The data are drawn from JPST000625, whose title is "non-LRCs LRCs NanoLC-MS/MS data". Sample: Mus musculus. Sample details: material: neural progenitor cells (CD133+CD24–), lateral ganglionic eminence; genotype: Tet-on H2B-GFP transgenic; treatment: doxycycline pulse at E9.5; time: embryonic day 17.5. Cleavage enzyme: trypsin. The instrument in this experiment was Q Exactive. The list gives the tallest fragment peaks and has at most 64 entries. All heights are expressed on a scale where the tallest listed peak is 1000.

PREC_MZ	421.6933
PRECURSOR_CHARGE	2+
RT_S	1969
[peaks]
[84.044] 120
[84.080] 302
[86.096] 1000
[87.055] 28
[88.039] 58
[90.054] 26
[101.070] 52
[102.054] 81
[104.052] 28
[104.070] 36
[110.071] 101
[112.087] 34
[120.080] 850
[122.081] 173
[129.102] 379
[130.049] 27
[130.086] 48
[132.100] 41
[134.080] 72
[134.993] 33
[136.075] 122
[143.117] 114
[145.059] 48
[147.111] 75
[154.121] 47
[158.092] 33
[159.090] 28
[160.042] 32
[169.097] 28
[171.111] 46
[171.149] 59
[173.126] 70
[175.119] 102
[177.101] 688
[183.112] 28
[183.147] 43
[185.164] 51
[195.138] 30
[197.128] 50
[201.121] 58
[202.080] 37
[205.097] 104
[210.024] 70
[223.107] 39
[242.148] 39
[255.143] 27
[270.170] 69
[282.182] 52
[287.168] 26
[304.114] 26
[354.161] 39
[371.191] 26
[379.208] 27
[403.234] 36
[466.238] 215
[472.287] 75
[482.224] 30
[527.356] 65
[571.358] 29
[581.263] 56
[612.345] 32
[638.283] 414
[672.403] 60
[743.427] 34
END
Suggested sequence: GFGDSFGR
Estimated probability: 0.98
PTMs: none
Elemental formula: C37H51N11O12
Mass error: +0.2 ppm
Bond coverage: 5 of 7
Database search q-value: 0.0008
Source protein: Myelin expression factor 2 (Myef2, Q8C854)
Residues: 418-425
Species: Mus musculus
Peak assignments: D immonium = 88.039, R-NH3 immonium = 112.087, F immonium = 120.080, y1-NH3 = 158.092, y1 = 175.119, a2 = 177.101, b2 = 205.097, y3 = 379.208, y4 = 466.238, y5 = 581.263, y6 = 638.283